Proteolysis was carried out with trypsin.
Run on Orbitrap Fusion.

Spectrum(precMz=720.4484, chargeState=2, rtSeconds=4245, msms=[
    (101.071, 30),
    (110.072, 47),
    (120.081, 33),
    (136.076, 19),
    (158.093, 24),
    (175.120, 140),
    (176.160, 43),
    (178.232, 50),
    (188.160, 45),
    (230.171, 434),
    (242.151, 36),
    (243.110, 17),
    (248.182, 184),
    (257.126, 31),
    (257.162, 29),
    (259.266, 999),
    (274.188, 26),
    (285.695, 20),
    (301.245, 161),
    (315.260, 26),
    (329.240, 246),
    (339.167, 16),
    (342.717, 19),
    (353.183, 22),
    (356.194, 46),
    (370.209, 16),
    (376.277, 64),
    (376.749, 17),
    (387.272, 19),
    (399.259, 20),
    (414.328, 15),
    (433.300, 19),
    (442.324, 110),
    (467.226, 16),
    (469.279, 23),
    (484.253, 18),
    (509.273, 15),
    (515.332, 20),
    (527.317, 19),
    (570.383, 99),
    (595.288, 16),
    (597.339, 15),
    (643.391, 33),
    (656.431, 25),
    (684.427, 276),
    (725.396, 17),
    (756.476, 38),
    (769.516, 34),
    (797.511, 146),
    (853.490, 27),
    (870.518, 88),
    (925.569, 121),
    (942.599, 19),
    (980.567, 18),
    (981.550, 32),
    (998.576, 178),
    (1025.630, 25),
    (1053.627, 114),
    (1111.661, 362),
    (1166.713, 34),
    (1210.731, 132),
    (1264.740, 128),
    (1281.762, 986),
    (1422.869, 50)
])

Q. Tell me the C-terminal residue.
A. The residue is arginine (R).

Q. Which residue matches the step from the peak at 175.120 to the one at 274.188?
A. The residue matching the gap of 99.068 is valine (V), residue mass 99.068.

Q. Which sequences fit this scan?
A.
#1 (tmt)-VIQNIQQIVR (confident)

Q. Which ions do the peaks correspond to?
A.
175.120	y1 +R
274.188	y2 +V
387.272	y3 +I
515.332	y4 +Q
643.391	y5 +Q
756.476	y6 +I
870.518	y7 +N
998.576	y8 +Q
1111.661	y9 +I
329.240	b1 +(tmt)-V
442.324	b2 +I
570.383	b3 +Q
684.427	b4 +N
797.511	b5 +I
925.569	b6 +Q
1053.627	b7 +Q
1166.713	b8 +I
158.093	y1-17
257.162	y2-17
853.490	y7-17
981.550	y8-17
301.245	a1
414.328	a2
656.431	a4
769.516	a5
1025.630	a7
356.194	IQN internal
370.209	IQQ internal
469.279	IQNI internal
484.253	QNIQ internal
101.071	Q immonium
230.171	tag ion